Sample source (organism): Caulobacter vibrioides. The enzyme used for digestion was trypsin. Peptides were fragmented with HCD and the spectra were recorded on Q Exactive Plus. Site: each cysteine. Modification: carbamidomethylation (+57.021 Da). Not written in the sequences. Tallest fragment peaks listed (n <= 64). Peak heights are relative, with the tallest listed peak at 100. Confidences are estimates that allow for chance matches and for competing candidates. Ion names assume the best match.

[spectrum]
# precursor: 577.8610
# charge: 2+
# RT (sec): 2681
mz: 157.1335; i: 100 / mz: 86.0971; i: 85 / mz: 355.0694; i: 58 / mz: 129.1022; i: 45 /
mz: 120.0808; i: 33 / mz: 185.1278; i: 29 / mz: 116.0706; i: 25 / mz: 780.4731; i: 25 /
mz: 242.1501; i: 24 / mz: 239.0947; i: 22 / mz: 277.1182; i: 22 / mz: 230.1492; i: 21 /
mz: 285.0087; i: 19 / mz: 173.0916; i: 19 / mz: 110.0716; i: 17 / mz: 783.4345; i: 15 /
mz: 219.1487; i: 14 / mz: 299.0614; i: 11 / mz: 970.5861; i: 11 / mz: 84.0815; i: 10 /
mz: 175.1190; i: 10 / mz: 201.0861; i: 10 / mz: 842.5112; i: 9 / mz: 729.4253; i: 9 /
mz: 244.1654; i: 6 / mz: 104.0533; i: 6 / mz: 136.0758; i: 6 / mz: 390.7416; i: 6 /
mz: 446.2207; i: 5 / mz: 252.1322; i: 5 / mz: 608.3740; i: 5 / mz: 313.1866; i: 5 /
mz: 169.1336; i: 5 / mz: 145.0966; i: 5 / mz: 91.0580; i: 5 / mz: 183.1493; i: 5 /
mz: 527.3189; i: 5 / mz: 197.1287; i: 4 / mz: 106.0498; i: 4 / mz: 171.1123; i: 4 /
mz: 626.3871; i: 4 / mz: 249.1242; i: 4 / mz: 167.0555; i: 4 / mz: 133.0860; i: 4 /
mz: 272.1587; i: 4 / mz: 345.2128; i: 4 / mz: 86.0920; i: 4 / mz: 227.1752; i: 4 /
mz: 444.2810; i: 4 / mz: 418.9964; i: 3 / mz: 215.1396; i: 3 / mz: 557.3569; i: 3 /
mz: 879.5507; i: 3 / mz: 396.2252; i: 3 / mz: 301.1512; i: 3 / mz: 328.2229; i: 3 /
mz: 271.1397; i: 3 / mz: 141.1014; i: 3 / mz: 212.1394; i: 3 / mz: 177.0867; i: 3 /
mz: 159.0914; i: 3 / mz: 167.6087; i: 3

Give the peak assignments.
K-NH3 immonium 84.0815
L/I immonium 86.0971
y1+ 116.0706
a2+ 157.1335
b2+ 185.1278
b3+ 242.1501
y2+ 244.1654
int. GAAT 301.1512
b4+ 313.1866
int. TLL 328.2229
y3+ 345.2128
y4+ 444.2810
y10+ 970.5861

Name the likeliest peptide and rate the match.
AIGAATLLVTKP
Assignment confidence: near certain, 99%

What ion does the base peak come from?
The peak at m/z 157.1335 comes from a2+, that is, the first 2 residues (AI), charge 1+, minus CO.